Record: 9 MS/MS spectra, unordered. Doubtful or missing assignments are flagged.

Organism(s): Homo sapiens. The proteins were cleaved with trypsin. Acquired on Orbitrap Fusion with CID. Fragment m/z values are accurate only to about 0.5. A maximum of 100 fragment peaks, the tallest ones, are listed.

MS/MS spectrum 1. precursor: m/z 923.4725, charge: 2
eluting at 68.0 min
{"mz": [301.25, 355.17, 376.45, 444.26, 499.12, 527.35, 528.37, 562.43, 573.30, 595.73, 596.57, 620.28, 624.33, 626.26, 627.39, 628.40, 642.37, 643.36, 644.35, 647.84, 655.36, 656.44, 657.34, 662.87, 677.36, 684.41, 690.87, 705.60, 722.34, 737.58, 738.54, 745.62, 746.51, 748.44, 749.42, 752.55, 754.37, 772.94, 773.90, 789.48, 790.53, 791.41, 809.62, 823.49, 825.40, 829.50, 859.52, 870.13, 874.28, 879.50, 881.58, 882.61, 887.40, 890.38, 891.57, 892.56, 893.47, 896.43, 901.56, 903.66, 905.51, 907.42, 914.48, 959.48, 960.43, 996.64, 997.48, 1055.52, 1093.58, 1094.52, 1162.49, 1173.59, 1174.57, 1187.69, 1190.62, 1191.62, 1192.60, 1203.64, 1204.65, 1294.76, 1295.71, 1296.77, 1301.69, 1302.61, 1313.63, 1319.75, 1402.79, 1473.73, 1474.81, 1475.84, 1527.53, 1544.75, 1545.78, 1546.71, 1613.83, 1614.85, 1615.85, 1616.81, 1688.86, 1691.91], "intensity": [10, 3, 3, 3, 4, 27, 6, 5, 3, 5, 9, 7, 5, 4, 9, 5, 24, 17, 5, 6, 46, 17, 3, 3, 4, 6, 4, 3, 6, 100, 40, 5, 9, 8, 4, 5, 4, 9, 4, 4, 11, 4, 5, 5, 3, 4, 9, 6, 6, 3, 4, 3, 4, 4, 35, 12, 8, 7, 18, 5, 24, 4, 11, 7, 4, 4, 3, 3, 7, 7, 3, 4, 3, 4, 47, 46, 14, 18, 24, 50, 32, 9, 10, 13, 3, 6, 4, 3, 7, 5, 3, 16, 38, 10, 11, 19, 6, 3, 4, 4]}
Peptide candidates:
1. [+229.1629]-APEQPPAPGEPTPDGR via the M+1 peak 0.99
Molecular formula: C77[13C]4H126N21[15N]O27; Precursor neutral mass: 1844.930 Da (M+1 peak); Stretches of unproven order: P2-E3, A7-E10, P11-T12, P13-D14, G15-R16
What each peak is:
301.25: b1
444.26: y4
527.35: b3
528.37: b3 iso1
624.33: y6-H2O
627.39: a4
642.37: y6
655.36: b4
656.44: b4 iso1
752.55: b5
754.37: y7-NH3
772.94: y15++
907.42: y9-H2O
996.64: y10
1093.58: y11
1173.59: y12-NH3
1174.57: y12-NH3 iso1
1190.62: y12
1203.64: b10
1301.69: y13-NH3
1544.75: y15
1613.83: b14

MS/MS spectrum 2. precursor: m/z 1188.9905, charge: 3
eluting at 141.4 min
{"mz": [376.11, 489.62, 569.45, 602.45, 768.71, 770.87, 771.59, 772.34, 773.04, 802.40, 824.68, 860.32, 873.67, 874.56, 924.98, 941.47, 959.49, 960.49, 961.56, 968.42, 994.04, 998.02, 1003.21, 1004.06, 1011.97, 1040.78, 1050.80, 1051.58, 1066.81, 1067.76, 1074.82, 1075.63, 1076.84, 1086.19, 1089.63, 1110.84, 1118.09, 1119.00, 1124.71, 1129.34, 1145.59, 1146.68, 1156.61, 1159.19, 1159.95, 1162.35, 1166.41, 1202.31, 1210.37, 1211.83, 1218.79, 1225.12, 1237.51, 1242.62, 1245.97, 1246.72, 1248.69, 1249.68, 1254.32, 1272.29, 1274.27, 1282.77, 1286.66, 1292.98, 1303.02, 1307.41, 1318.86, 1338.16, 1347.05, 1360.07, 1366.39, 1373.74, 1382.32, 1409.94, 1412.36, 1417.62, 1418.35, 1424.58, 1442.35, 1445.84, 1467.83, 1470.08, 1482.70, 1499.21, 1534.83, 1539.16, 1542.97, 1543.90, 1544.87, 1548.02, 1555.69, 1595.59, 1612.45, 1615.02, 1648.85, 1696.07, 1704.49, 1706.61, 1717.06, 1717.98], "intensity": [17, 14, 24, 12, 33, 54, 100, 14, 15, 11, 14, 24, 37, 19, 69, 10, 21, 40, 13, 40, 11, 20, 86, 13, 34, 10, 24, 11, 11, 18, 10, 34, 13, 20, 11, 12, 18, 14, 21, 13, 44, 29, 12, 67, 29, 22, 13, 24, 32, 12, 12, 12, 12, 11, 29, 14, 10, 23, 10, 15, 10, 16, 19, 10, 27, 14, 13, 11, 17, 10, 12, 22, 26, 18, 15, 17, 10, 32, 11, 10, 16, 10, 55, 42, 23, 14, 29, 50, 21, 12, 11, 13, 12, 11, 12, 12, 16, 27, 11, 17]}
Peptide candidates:
1. [+229.1629]-LLIPERDPLEEIAESSPQTAAN[+0.9840]SAAELLK[+229.1629] 0.30
2. [+229.1629]-LLIPER[+0.9840]DPLEEIAESSPQTAANSAAELLK[+229.1629] 0.25
3. [+229.1629]-LLIPERDPLEEIAESSPQ[+0.9840]TAANSAAELLK[+229.1629] 0.05
Precursor neutral mass: 3563.950 Da
What each peak is (first sequence):
569.45: b3
602.45: y3
802.40: y5
824.68: b12++
860.32: b13++
873.67: y6
874.56: y6 iso1
924.98: b14++
959.49: y17++
960.49: y7
961.56: y7 iso1
968.42: b15++
1011.97: b16++
1066.81: b7
1075.63: y8
1210.37: b20++
1245.97: b21++
1318.86: y11
1347.05: b23++
1382.32: b24++
1482.70: b26++
1499.21: y26++
1534.83: b11
1539.16: b27++
1543.90: y13
1544.87: y13 iso1
1595.59: b28++
1717.98: y15

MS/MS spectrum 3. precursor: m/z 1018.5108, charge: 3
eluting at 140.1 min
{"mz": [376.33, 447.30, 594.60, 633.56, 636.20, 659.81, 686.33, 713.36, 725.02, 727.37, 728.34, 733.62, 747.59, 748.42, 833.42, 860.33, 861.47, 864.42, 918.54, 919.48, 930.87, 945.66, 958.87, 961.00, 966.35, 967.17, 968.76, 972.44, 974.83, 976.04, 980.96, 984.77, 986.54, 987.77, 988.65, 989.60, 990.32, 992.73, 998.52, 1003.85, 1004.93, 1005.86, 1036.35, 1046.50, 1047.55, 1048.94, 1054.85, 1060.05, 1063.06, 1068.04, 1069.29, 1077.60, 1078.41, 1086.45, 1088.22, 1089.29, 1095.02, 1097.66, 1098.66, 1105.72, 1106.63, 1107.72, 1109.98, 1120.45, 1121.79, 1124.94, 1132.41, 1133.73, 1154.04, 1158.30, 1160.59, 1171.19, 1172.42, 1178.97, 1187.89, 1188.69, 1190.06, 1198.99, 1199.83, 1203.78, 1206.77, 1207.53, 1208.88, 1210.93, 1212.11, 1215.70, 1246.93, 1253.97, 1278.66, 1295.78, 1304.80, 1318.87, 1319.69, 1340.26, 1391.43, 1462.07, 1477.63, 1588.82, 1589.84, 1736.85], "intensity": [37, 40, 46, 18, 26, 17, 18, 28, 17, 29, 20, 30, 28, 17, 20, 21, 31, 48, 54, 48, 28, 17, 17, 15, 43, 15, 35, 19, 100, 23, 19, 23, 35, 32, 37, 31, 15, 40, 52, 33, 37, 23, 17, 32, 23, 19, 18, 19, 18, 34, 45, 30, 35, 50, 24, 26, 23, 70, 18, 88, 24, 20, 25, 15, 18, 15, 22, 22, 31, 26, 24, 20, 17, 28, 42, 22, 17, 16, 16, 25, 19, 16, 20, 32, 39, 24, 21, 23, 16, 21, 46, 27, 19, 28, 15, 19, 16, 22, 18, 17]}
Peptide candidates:
1. [+229.1629]-VSGYPWWPC[+57.0215]MVSADPLLHSYTK[+229.1629] via the M+1 peak 0.60
Precursor neutral mass: 3052.511 Da (M+1 peak)
What each peak is:
376.33: y1
594.60: y8++
727.37: y4
733.62: b5
864.42: y5
974.83: y15++
1095.02: b17++
1105.72: b7
1106.63: b7 iso1
1160.59: y17++
1187.89: y8

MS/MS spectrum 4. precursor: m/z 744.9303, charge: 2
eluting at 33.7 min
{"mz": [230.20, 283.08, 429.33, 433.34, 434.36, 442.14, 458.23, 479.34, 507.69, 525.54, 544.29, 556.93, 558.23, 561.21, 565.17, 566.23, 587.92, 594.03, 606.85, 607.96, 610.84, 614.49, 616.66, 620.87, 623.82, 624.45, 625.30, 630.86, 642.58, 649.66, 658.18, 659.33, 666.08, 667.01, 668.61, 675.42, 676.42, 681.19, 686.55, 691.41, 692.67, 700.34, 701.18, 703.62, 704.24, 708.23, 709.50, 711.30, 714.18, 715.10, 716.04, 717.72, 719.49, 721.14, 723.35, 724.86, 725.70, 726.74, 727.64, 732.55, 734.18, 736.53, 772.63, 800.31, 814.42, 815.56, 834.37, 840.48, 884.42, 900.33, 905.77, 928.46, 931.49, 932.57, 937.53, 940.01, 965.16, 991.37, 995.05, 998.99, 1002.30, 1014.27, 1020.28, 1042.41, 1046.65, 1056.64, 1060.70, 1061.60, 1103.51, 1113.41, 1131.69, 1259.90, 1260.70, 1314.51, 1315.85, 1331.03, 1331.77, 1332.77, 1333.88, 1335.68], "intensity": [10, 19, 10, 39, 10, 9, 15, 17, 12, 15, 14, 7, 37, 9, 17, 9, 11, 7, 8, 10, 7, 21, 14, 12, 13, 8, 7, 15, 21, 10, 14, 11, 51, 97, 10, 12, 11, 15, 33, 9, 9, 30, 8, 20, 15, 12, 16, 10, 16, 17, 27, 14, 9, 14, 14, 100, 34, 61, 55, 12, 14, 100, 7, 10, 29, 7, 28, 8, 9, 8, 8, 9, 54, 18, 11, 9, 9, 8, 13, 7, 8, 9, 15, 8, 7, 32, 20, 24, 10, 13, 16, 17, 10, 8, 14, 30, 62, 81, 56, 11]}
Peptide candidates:
1. K[+229.1629]AEGAQNQGK[+229.1629] 0.90
Molecular formula: C57[13C]8H111N17[15N]2O20; Precursor neutral mass: 1487.846 Da; Stretches of unproven order: G4-A5, G9-K10
What each peak is:
429.33: b2
433.34: y2
434.36: y2 iso1
558.23: b3
561.21: y3
675.42: y4
686.55: b5
814.42: b6
815.56: b6 iso1
928.46: b7
931.49: y7
932.57: y7 iso1
1056.64: b8
1060.70: y8
1131.69: y9

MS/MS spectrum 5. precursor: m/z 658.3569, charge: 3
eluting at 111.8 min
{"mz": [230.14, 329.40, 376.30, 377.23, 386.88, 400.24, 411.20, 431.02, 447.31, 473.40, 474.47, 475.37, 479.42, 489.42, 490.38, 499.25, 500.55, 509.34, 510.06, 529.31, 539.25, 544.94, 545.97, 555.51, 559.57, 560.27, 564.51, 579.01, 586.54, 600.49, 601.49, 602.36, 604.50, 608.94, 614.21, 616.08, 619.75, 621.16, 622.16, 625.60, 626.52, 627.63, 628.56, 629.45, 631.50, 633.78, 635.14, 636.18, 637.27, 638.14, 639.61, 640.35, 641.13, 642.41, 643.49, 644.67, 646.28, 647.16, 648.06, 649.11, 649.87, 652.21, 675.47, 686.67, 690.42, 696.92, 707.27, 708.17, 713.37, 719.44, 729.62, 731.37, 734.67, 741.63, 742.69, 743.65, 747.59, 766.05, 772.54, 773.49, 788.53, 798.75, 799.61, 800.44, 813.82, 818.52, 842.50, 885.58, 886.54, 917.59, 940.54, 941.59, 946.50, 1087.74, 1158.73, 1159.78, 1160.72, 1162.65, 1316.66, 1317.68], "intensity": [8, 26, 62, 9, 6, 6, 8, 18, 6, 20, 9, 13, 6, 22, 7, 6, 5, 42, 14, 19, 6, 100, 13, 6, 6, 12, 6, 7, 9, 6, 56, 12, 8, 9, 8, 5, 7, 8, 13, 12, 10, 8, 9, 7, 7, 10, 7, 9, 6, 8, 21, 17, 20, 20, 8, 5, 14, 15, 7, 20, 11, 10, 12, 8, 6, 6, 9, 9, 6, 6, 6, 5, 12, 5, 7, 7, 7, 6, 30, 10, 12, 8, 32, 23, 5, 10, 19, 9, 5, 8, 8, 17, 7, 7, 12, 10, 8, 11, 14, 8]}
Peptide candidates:
1. [+229.1629]-EMEAQQAALDPALK[+229.1629] 0.90
Molecular formula: C80[13C]8H147N19[15N]2O27S; Precursor neutral mass: 1972.049 Da; Stretches of unproven order: E1-A4
What each peak is:
329.40: y4++
376.30: y1
377.23: y1 iso1
386.88: y5++
489.42: y2
509.34: b7++
544.94: b8++
560.27: y3
601.49: b9++
642.41: y10++
690.42: b4
707.27: b11++
772.54: y5
773.49: y5 iso1
799.61: b13++
818.52: b5
885.58: y6
886.54: y6 iso1
946.50: b6
1316.66: b10
1317.68: b10 iso1

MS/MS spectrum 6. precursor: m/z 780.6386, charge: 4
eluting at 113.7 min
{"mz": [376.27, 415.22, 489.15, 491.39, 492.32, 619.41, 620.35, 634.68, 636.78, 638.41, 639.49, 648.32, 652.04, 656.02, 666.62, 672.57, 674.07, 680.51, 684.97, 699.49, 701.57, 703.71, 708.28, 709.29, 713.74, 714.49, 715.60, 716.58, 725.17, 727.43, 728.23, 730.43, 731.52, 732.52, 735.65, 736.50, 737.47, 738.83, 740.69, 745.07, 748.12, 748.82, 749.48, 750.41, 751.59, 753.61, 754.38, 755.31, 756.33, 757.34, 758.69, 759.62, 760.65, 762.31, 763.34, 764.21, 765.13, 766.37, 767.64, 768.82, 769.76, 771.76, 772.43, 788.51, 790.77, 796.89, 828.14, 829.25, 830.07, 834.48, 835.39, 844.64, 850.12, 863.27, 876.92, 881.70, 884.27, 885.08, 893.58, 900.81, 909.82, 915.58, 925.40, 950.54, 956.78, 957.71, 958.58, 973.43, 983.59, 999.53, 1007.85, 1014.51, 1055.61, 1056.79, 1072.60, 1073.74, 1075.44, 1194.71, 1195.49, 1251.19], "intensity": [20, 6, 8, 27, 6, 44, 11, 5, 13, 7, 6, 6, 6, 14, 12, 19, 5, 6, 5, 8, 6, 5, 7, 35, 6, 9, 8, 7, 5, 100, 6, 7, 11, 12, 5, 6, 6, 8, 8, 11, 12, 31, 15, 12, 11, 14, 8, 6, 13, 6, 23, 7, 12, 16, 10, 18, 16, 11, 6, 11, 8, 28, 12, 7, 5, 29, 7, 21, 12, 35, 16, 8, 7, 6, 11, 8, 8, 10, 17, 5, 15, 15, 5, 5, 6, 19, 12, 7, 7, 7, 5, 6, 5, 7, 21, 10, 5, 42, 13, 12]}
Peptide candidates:
1. [+229.1629]-IEK[+229.1629]FQS[+79.9663]EEQQQTEDELQDK[+229.1629] 0.90
Molecular formula: C122[13C]12H215N29[15N]3O50P; Precursor neutral mass: 3118.525 Da; Stretches of unproven order: I1-Q10, T12-E15
What each peak is:
376.27: y1
491.39: y2
492.32: y2 iso1
619.41: y3
620.35: y3 iso1
652.04: b7-H3PO4++
714.49: y4-H2O
732.52: y4
756.33: parent-H3PO4++++
893.58: b10++
957.71: b11++
1072.60: y15++ or b13++
1194.71: b15++
1251.19: b16++

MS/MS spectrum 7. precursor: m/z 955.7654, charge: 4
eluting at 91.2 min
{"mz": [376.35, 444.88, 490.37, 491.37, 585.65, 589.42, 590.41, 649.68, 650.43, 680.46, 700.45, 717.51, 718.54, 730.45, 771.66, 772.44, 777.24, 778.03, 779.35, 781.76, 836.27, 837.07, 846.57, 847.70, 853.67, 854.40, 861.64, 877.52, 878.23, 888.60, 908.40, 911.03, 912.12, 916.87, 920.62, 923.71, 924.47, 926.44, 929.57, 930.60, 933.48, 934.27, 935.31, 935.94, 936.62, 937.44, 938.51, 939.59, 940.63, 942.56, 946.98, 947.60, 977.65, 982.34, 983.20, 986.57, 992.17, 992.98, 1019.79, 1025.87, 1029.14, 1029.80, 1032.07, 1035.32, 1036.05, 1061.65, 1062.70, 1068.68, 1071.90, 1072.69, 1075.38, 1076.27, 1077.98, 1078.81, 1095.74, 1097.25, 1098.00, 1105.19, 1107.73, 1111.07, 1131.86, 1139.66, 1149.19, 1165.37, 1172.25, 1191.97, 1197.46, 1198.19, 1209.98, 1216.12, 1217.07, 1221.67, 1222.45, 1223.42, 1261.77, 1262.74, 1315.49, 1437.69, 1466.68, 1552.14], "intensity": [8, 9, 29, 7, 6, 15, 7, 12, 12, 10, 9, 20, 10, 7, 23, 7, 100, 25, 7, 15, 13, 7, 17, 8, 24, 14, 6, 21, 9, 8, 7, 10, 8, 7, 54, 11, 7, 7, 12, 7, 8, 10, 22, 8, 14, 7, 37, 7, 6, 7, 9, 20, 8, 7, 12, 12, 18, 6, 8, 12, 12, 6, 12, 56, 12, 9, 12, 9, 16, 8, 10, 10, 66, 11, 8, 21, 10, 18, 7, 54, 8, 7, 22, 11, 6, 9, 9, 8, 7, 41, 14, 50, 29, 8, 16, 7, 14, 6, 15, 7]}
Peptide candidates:
1. [+229.1629]-SLTK[+229.1629]PLAENEEGEK[+229.1629]QSEAENTEQVNK[+229.1629] via the M+1 peak 0.30
2. [+229.1629]-SLTK[+229.1629]PLAEN[+0.9840]EEGEK[+229.1629]QSEAENTEQVNK[+229.1629] 0.25
3. [+229.1629]-SLTK[+229.1629]PLAENEEGEK[+229.1629]QSEAEN[+0.9840]TEQVNK[+229.1629] 0.20
4. [+229.1629]-SLTK[+229.1629]PLAENEEGEK[+229.1629]Q[+0.9840]SEAENTEQVNK[+229.1629] 0.05
Precursor neutral mass: 3819.032 Da (M+1 peak)
What each peak is (first sequence):
376.35: y1
444.88: b4++
490.37: y2
491.37: y2 iso1
585.65: b7++
589.42: y3
590.41: y3 iso1
700.45: y4-NH3
717.51: y4
718.54: y4 iso1
771.66: b10++
781.76: b15+++
836.27: b11++
846.57: y5
847.70: y5 iso1
888.60: b4
947.60: y6
982.34: y13++
992.17: b21+++
1035.32: b22+++
1061.65: y7
1075.38: y15++
1077.98: b23+++
1097.25: y23+++
1107.73: b14++
1111.07: b24+++
1139.66: y16++
1261.77: y9
1262.74: y9 iso1
1315.49: b18++
1552.14: b22++

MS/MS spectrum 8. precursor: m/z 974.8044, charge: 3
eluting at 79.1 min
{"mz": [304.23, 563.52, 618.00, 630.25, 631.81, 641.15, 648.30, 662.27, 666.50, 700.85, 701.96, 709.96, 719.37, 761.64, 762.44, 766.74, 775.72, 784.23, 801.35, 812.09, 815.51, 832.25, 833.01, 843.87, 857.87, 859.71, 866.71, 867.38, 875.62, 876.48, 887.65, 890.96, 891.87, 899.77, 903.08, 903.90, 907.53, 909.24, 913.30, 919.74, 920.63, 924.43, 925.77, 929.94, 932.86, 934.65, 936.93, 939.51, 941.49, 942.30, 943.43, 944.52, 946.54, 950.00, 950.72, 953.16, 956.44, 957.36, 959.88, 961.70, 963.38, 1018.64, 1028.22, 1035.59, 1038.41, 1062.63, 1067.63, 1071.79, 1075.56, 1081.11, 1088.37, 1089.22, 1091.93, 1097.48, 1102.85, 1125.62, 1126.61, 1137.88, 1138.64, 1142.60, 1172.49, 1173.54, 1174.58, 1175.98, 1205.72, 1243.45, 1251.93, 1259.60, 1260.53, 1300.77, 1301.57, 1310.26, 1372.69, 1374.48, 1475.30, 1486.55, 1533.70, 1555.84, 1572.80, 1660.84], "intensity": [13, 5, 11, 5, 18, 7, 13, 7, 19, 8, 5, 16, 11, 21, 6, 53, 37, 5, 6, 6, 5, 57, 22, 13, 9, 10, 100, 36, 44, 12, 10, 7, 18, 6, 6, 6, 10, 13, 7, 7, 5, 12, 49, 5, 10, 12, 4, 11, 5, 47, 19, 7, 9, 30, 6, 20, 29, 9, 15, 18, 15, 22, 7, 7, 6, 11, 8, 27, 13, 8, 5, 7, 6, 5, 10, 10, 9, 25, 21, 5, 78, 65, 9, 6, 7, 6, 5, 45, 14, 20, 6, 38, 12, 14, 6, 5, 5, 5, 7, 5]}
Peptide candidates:
1. [+229.1629]-N[+0.9840]MLHQSNAHSSILSPGPASDASADER 0.40
2. [+229.1629]-NMLHQSN[+0.9840]AHSSILSPGPASDASADER 0.35
3. [+229.1629]-NMLHQ[+0.9840]SNAHSSILSPGPASDASADER 0.10
Precursor neutral mass: 2921.391 Da
What each peak is (first sequence):
304.23: y2
648.30: y6
719.37: b11++
775.72: b12++
832.25: b13++
924.43: b15++ or b6-NH3
934.65: y19++
941.49: b6
953.16: b16++
1018.64: y10
1028.22: b18-H2O++
1071.79: b19-H2O++
1075.56: y11
1172.49: y12
1173.54: y12 iso1
1259.60: y13
1260.53: y13 iso1
1310.26: b24++
1372.69: y14
1374.48: b25++
1533.70: b12-NH3
1572.80: y16

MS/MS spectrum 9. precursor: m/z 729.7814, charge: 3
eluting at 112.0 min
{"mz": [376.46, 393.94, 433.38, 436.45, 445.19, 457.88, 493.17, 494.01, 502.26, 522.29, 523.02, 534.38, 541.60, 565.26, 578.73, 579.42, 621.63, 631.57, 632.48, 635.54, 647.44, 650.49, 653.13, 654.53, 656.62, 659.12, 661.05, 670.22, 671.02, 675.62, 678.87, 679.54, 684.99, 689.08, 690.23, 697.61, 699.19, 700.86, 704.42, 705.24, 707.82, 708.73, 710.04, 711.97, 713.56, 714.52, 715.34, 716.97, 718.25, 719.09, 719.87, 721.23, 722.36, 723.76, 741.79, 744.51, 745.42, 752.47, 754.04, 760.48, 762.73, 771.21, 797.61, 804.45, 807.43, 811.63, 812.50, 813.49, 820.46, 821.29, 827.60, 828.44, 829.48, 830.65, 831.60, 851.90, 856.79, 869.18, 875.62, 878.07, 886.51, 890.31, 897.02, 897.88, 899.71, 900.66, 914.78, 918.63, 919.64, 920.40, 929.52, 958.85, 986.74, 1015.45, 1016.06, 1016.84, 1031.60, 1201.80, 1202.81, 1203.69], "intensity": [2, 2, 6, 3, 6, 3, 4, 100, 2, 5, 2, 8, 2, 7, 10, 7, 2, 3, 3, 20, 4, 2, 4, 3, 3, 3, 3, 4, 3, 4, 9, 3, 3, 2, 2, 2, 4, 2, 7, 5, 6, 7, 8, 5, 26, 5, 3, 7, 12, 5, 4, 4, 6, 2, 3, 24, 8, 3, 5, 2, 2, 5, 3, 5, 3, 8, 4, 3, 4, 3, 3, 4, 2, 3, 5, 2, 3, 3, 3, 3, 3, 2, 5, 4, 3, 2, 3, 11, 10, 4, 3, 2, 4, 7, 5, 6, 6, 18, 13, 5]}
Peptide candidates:
1. [+229.1629]-K[+229.1629]NIGN[+0.9840]GIISSPLTGK[+229.1629] 0.95
Molecular formula: C89[13C]12H174N21[15N]3O28; Precursor neutral mass: 2186.322 Da; Stretches of unproven order: K1-N5, G6-I7, G14-K15
What each peak is:
433.38: y2
494.01: b5++
534.38: y3
578.73: b7++
635.54: b8++
647.44: y4
713.56: b10-H2O++
744.51: y5
745.42: y5 iso1
831.60: y6
918.63: y7
986.74: b5
1031.60: y8
1201.80: y10
1202.81: y10 iso1